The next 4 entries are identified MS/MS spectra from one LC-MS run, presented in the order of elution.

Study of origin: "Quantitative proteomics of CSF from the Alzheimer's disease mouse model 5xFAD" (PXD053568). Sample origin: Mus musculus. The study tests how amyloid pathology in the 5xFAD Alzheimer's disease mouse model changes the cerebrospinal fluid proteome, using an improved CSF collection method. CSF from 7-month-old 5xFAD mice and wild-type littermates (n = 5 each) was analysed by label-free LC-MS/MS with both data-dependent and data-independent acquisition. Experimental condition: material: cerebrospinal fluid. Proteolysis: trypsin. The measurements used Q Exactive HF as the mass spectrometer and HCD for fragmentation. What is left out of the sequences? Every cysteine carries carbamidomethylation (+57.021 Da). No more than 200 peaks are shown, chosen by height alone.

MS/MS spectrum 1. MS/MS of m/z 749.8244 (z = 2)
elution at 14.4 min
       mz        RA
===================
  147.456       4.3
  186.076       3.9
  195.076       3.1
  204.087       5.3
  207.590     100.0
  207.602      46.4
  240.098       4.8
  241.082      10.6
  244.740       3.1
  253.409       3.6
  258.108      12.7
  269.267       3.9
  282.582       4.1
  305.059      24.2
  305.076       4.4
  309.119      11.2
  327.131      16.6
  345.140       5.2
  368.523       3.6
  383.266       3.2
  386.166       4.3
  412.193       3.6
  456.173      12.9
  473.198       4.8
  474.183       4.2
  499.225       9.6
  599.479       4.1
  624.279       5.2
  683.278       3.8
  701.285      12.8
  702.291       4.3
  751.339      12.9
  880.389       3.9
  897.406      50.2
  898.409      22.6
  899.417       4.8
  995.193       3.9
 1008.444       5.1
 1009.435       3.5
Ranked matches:
  ESQEQPVSDSHQQ (98%)
Mods: none
Molecular formula: C59H91N19O27
Precursor mass error: +0.7 ppm
Intensity explained: 39%
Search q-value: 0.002
From protein: SPARC-like protein 1 (Sparcl1, P70663)
Organism: Mus musculus
Neutral mass: 1497.634 Da
Order taken from the database: E1-Q3, P6-V7, S8-D9, H11-Q13
Labelled peaks: 258.108 y2-NH3, 327.131 b3-H2O, 345.140 b3, 386.166 int. QEQ, 412.193 y3, 456.173 b4-H2O, 473.198 int. SQEQ, 474.183 b4, 499.225 y4, 683.278 y6-H2O, 701.285 y6, 702.291 y6+i, 897.406 y8, 898.409 y8+i, 899.417 y8+2i, 1008.444 y9-NH3

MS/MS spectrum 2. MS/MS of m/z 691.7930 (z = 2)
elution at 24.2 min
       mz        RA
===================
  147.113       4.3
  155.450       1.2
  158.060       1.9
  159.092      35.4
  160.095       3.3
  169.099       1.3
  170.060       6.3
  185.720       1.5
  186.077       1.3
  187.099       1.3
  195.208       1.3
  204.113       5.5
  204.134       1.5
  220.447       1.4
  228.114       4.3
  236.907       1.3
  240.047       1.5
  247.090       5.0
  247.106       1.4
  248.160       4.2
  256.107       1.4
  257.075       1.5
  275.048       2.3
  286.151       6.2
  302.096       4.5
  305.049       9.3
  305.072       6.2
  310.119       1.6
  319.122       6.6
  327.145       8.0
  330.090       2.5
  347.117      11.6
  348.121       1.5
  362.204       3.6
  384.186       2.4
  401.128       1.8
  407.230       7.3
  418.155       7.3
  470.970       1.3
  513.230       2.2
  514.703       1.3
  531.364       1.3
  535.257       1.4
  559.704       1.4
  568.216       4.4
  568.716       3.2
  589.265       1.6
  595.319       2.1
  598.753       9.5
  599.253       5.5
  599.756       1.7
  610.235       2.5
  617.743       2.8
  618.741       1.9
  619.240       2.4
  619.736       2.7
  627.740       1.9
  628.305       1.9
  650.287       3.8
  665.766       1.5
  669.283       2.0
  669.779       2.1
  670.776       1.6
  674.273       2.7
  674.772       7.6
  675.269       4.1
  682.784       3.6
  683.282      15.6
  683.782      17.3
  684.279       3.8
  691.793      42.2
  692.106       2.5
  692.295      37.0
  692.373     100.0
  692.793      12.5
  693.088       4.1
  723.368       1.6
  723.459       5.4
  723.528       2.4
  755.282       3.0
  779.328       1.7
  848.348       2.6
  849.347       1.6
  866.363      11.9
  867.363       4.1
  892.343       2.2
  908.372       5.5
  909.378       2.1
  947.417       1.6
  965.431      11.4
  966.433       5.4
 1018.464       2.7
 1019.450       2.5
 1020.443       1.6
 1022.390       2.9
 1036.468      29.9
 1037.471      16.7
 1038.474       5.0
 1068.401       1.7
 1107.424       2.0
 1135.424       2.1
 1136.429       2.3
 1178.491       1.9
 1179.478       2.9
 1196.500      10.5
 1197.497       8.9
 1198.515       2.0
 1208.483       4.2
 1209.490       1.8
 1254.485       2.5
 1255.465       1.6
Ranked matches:
  WCAVSEHENTK, carrying a sodium ion in place of a proton (+21.982 Da) at an undetermined site (90%)
Neutral mass: 1381.571 Da
Labelled peaks: 147.113 y1, 159.092 immonium W, 160.095 immonium W+i, 248.160 y2, 319.122 a2, 347.117 b2, 348.121 b2+i, 362.204 y3, 418.155 b3, 559.704 b9-NH3(2+), 568.216 b9(2+), 568.716 b9(2+)+i, 598.753 y10(2+), 599.253 y10(2+)+i, 599.756 y10(2+)+2i, 628.305 y5, 682.784 parent-H2O(2+), 683.282 parent-NH3(2+), 683.782 parent-NH3(2+)+i, 684.279 parent-NH3(2+)+2i, 691.793 parent(2+), 692.295 parent(2+)+i, 692.793 parent(2+)+2i, 755.282 b6, 779.328 y6, 848.348 y7-H2O, 849.347 y7-H2O+i, 866.363 y7, 867.363 y7+i, 892.343 b7, 947.417 y8-H2O, 965.431 y8, 966.433 y8+i, 1018.464 y9-H2O, 1019.450 y9-NH3, 1036.468 y9, 1037.471 y9+i, 1038.474 y9+2i, 1107.424 a9, 1135.424 b9, 1136.429 b9+i, 1178.491 y10-H2O, 1179.478 y10-NH3, 1196.500 y10, 1197.497 y10+i

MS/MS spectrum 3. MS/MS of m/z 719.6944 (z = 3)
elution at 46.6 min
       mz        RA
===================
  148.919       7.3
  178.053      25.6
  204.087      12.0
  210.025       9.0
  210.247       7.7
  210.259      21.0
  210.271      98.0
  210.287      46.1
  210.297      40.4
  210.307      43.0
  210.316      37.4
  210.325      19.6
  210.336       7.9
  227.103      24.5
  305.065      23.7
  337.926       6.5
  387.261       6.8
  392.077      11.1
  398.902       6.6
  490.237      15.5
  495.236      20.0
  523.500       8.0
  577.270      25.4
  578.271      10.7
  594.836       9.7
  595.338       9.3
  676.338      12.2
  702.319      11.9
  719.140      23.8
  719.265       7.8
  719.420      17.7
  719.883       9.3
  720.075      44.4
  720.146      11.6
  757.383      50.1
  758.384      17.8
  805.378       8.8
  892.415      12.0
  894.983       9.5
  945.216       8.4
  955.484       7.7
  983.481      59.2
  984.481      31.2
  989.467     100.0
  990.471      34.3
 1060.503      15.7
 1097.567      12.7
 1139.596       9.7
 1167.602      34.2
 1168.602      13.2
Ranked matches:
  VRTEEAAPEIAPSEVSGGGGSR at M+1 (90%)
Mods: none
Molecular formula: C88H146N28O35
Intensity explained: 42%
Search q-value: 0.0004
From protein: Contactin-3 (Cntn3, Q07409)
Organism: Mus musculus
Neutral mass: 2156.061 Da (M+1 peak)
Order taken from the database: V1-A7, P8-E9, G17-R22
Labelled peaks: 490.237 y6, 495.236 y11(2+), 577.270 y7, 578.271 y7+i, 676.338 y8, 757.383 b7, 758.384 b7+i, 805.378 y9, 892.415 y10, 955.484 a9, 983.481 b9, 984.481 b9+i, 989.467 y11, 990.471 y11+i, 1060.503 y12, 1167.602 b11, 1168.602 b11+i

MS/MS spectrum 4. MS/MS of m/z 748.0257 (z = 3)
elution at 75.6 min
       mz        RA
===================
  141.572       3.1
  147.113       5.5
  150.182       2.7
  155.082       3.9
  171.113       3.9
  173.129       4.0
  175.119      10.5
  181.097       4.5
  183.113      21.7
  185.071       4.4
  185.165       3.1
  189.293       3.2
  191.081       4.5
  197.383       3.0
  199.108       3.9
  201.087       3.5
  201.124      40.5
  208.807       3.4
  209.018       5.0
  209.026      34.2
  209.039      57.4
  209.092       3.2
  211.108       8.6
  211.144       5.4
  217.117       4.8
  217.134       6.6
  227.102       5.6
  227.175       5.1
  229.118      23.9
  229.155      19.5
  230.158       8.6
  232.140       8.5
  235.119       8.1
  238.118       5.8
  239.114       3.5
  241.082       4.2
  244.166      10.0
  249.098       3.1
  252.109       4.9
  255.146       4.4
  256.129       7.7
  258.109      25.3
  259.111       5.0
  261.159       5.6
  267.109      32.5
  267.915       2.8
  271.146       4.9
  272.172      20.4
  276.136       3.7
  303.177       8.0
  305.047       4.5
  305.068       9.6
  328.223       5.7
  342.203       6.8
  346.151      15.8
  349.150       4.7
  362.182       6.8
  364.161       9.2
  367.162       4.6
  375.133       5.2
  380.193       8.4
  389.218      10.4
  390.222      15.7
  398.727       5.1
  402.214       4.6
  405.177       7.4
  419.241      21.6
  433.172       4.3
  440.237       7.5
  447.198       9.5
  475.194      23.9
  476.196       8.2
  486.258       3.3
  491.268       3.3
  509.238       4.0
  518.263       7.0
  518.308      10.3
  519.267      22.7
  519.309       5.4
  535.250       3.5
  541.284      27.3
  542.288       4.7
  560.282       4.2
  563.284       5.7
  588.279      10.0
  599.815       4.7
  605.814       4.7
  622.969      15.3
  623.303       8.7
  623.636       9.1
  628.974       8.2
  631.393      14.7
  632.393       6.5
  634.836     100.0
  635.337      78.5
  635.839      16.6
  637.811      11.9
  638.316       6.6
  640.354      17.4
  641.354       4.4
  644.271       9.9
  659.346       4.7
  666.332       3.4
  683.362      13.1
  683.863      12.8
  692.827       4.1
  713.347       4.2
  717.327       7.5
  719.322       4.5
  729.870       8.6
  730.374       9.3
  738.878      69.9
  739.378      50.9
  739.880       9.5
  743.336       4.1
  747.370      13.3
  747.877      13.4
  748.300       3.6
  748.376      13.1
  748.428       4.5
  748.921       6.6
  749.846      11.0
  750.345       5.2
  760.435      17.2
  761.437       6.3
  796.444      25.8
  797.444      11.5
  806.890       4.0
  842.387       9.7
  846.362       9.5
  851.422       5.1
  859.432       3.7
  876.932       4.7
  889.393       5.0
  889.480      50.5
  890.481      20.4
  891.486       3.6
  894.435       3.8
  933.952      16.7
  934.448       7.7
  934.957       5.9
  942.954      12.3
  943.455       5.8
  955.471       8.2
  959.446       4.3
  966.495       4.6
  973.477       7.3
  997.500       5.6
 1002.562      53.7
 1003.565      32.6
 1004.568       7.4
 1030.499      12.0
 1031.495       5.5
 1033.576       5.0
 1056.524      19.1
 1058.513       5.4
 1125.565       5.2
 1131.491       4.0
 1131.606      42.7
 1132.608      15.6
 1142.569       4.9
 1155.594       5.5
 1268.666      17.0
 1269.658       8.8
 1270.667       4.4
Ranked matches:
  EVEPGTLCDVAGW(diox)GVVTHAGR (85%)
Mods: dioxidation on W13
Molecular formula: C95H148N28O33S
Precursor mass error: +3.0 ppm
Intensity explained: 15%
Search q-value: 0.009
From protein: Complement factor D (Cfd, P03953)
Organism: Mus musculus
Neutral mass: 2241.055 Da
Order taken from the database: E1-V2, G5-V10, A11-W13, G14-V15
Labelled peaks: 175.119 y1, 201.124 a2, 211.108 b2-H2O, 229.118 b2, 232.140 y2, 271.146 y5(2+), 303.177 y3, 398.727 y8(2+), 440.237 y4, 541.284 y5, 542.288 y5+i, 628.974 y18(3+), 640.354 y6, 641.354 y6+i, 749.846 y14-H2O(2+), 750.345 y14-H2O(2+)+i, 796.444 y8, 797.444 y8+i, 894.435 y17(2+), 933.952 y18-H2O(2+), 934.448 y18-H2O(2+)+i, 934.957 y18-H2O(2+)+2i, 942.954 y18(2+), 943.455 y18(2+)+i, 1142.569 y11